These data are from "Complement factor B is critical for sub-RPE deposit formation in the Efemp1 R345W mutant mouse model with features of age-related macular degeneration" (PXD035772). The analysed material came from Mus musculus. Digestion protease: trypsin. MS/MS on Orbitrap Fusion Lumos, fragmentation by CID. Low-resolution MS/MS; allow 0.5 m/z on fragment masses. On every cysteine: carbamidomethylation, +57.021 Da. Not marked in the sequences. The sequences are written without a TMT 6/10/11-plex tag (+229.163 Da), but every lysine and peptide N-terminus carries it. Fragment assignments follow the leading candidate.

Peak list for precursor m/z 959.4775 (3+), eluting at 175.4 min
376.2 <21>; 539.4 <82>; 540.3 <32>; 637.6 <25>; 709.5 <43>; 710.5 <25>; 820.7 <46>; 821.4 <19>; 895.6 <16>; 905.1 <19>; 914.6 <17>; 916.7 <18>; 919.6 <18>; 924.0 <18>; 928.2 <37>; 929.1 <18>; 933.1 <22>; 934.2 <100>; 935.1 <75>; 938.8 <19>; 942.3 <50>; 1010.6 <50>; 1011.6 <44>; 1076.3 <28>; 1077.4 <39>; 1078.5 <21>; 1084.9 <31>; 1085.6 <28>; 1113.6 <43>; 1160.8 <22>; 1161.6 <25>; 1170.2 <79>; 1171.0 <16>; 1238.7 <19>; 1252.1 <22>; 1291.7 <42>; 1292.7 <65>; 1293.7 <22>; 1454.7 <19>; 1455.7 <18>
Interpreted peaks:
* 376.2 = y(1) +K
* 539.4 = y(2) +Y
* 709.5 = y(4) +GI
* 895.6 = y(6) +DA
* 1010.6 = y(7) +D
* 1077.4 = b(8)
* 1291.7 = b(10) +TI
* 1454.7 = b(11) +Y
* 820.7 = b(13)++ +NA
* 934.2 = b(15)++ +NI
* 1084.9 = b(18)++ +DDA
* 1161.6 = b(9)-NH3
* 1160.8 = b(20)-H2O++
* 540.3 = y(2) iso1
* 710.5 = y(4) iso1
* 1078.5 = b(8) iso1
* 1455.7 = b(11) iso1
Peptide call: NDDDSSTLTIYNANIDDAGIYK
Est. probability: 90%
Competing matches: -
Elemental formula: C118[13C]8H196N28[15N]2O46
Theoretical neutral mass: 2875.4129 Da
Precursor mass error: -0.8 ppm
Matched intensity: 47%
Cleavages seen: 9 of 21
Protein's organism: Mus musculus
Neutral mass: 2875.411 Da
Termini: one end was not made by the enzyme